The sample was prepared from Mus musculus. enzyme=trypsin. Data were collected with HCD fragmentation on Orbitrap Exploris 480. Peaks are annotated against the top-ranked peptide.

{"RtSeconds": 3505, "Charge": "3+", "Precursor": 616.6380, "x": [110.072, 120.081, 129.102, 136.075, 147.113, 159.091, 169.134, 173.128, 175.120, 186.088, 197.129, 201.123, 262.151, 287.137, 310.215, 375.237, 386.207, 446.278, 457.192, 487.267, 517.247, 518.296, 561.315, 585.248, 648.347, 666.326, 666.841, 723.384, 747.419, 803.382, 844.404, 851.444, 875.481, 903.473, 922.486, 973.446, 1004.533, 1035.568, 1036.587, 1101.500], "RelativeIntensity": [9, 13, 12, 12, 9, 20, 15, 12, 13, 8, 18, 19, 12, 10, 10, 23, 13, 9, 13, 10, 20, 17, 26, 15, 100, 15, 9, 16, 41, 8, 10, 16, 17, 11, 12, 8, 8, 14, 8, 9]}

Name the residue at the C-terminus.
Residue: arginine (R).

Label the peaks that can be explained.
m/z 175.12: y1
m/z 262.15: y2
m/z 375.24: y3
m/z 561.32: y4
m/z 648.35: y5
m/z 747.42: y6
m/z 875.48: y7
m/z 1004.53: y8
m/z 666.33: y11^2+
m/z 201.12: b2
m/z 386.21: b4
m/z 517.25: b5
m/z 973.45: b9
m/z 1101.50: b10
m/z 173.13: a2
m/z 186.09: int GQ
m/z 287.14: int TGQ
m/z 457.19: int PTEE
m/z 159.09: W immonium

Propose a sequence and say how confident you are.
{"VTGQMPTEEQVSWLSR": "99%"}